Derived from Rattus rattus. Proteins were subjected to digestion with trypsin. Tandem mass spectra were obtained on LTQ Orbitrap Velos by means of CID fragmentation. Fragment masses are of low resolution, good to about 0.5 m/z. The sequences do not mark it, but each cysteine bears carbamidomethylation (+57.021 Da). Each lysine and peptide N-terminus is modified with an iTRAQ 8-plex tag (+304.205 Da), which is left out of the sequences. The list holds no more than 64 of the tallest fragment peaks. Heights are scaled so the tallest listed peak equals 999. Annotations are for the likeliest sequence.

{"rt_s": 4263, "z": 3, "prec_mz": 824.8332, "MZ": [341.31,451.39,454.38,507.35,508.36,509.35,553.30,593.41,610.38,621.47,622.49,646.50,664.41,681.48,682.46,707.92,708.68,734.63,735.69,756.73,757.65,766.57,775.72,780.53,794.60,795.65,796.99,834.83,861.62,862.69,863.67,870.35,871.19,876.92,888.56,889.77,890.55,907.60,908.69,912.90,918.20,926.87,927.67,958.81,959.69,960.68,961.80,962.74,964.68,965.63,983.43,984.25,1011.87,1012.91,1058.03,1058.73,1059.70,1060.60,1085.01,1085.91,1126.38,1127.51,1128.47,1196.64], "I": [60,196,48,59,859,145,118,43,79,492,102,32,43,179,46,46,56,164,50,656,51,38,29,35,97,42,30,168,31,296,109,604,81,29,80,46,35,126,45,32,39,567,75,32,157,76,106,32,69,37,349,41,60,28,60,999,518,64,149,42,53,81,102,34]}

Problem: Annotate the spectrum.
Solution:
451.39 → y(1) +K
508.36 → y(2) +G
621.47 → y(3) +L
734.63 → y(4) +I
862.69 → y(6) +GA
961.80 → y(7) +V
646.50 → b(3) +ELV
888.56 → b(5) +EI
959.69 → b(6) +A
1058.73 → b(7) +V
756.73 → b(11)++
834.83 → b(13)++ +VG
870.35 → b(14)++ +A
926.87 → b(15)++ +I
983.43 → b(16)++ +L
509.35 → y(2) 13C
622.49 → y(3) 13C
735.69 → y(4) 13C
863.67 → y(6) 13C
960.68 → b(6) 13C
962.74 → y(7) 13C
1059.70 → b(7) 13C

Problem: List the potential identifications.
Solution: ELVEIAVPENLVGAILGK [0.99]

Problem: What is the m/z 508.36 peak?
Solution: mz=508.36; ion=y(2); description=the last 2 residues (GK), charge 1+

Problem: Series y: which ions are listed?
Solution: y1, y2, y3, y4, y6 and y7.

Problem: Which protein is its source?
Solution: NOVA alternative splicing regulator 2 (Nova2, F1M4H5, Rattus norvegicus), residues 471 to 488.